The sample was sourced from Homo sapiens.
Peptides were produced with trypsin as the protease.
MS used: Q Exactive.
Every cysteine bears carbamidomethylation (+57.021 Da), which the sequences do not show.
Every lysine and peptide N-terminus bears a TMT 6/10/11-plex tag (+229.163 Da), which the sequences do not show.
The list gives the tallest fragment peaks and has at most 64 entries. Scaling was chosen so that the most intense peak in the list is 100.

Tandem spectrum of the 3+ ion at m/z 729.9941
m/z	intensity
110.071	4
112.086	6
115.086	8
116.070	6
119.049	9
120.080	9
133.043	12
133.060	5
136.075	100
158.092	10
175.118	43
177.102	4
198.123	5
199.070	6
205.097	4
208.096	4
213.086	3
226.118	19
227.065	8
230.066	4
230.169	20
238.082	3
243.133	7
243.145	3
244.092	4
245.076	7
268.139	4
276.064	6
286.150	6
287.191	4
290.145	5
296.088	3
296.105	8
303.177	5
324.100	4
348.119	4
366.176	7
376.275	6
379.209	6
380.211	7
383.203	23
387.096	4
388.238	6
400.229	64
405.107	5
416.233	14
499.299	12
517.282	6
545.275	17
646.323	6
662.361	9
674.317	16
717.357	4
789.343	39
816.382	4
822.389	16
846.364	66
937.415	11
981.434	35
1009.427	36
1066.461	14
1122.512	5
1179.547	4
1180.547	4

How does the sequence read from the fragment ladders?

Precursor m/z 729.9941 at 3+ works out to 2186.960 Da neutral mass.

y series | from C-terminus | start H2O + H+ (19.018):
y1 175.118: +156.100 = R
y2 303.177: +128.059 = Q
y3 400.229: +97.052 = P
y4 499.299: +99.070 = V
y5 662.361: +163.062 = Y
y6 822.389: +160.028 = C(+57.02)
y7 937.415: +115.026 = D
y8 1066.461: +129.046 = E
y9 1179.547: +113.086 = L/I
Spacing between the final y ion and MH+: 1008.42 = a gap of unknown composition

b ions: N-terminus first, starting mass one proton (1.007):
b1 287.191: +286.184 = G with the terminal +229.16
b2 416.233: +129.042 = E
b3 545.275: +129.042 = E
b4 674.317: +129.042 = E
b5 789.343: +115.026 = D
b6 846.364: +57.021 = G
b7 1009.427: +163.063 = Y
b8 1122.512: +113.085 = L/I

So the match is GEEEDGYIEDCYVPQR, and its mass works out to 2186.963 Da. The steps do not tell L from I, so the letters chosen there are not shown by the ladders.

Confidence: 0.99
Fragment matches: immonium Y = 136.075, b(6) = 846.364, y(3) = 400.229, y(1) = 175.118, b(5) = 789.343, b(7) = 1009.427, a(7) = 981.434, y(3)-17 = 383.203, cleaved tag = 230.169, internal PQ = 226.118, b(3) = 545.275, b(4) = 674.317, y(6) = 822.389, b(2) = 416.233, y(8) = 1066.461, y(4) = 499.299, immonium C(cam) = 133.043, y(7) = 937.415, y(1)-17 = 158.092, y(5) = 662.361, internal ED-18 = 227.065, internal CY-28 = 296.105, internal ED = 245.076, internal IE = 243.133, y(2)-17 = 286.150, a(3) = 517.282, internal DC = 276.064, immonium R-17 = 112.086, a(4) = 646.323, a(2) = 388.238, internal PQ-28 = 198.123, internal EDC = 405.107, b(8) = 1122.512, y(2) = 303.177, b(1) = 287.191, y(9)+i = 1180.547, internal EDC-18 = 387.096, y(9) = 1179.547, internal CY = 324.100